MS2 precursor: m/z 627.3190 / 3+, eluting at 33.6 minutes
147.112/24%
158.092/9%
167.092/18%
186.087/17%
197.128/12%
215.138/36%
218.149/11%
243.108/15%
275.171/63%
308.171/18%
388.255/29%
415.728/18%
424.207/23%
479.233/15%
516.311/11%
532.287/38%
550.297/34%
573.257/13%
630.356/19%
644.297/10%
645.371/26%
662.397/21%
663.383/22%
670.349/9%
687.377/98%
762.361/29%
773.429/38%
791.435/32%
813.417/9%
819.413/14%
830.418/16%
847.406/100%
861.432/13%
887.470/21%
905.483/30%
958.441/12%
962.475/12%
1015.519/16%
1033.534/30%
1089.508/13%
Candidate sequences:
  EILH(+57.02)IQGGQC(+57.02)GNQIGAK [65%]
  (+57.02)-EILHIQGGQC(+57.02)GNQIGAK [5%]
The peaks do not settle the modification site.
Ions assigned, taking the likeliest candidate: 147.112: y1+; 218.149: y2+; 275.171: y3+; 388.255: y4+; 516.311: y5+; 630.356: y6+; 687.377: y7+; 847.406: y8+; 424.207: y8++; 1089.508: y11+; 819.413: y15++; 550.297: b4+; 663.383: b5+; 791.435: b6+; 905.483: b8+; 1033.534: b9+; 670.349: y7-NH3+; 958.441: y9-NH3+; 532.287: b4-H2O+; 645.371: b5-H2O+; 773.429: b6-H2O+; 415.728: b7-H2O++; 887.470: b8-H2O+; 215.138: a2+; 158.092: QG-CO internal; 186.087: QG internal; 243.108: NQ internal; 308.171: LH(+57.02) internal

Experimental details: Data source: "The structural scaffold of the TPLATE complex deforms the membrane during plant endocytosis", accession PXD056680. Species sampled: Arabidopsis thaliana. Purified TPLATE complex crosslinked with DSSO in solution, reduced, alkylated, Trypsin/LysC digested; nanoLC on 50 cm μPAC C18 column, Orbitrap Fusion Lumos data-dependent acquisition with stepped HCD. Cleaved with trypsin.